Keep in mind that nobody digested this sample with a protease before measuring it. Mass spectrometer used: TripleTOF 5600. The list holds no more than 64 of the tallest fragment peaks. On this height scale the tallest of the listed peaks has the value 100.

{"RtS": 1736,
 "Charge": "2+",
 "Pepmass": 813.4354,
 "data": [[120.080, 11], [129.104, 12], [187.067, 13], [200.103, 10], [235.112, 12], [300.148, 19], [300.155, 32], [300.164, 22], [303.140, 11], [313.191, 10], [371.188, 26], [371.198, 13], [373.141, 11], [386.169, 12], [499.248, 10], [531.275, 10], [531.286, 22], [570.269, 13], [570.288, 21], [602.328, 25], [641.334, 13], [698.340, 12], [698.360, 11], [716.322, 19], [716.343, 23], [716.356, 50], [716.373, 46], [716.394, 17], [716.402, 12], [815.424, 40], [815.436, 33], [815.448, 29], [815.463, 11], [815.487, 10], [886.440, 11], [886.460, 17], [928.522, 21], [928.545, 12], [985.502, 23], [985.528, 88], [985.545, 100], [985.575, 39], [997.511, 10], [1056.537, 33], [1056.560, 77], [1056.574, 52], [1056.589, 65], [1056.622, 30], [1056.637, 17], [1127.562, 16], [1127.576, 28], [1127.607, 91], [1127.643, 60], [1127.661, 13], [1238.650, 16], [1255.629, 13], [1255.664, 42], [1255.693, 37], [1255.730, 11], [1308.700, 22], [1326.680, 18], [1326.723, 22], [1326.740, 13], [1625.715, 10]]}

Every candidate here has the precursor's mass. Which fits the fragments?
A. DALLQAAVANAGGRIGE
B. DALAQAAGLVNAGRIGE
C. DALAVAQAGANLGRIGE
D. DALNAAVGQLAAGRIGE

B, DALAQAAGLVNAGRIGE. Matches (b and y ions) = 4 for A, 17 for B, 7 for C and 5 for D.

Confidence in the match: 99%
Peak labels: 531.286: y5, 602.328: y6, 716.373: y7, 815.436: y8, 928.522: y9, 985.545: y10, 1056.574: y11, 1127.607: y12, 1255.664: y13, 1326.723: y14, 300.155: b3, 371.188: b4, 499.248: b5, 570.288: b6, 641.334: b7, 698.340: b8, 1308.700: b14, 698.360: y7-18, 1238.650: y13-17, 200.103: int. AAG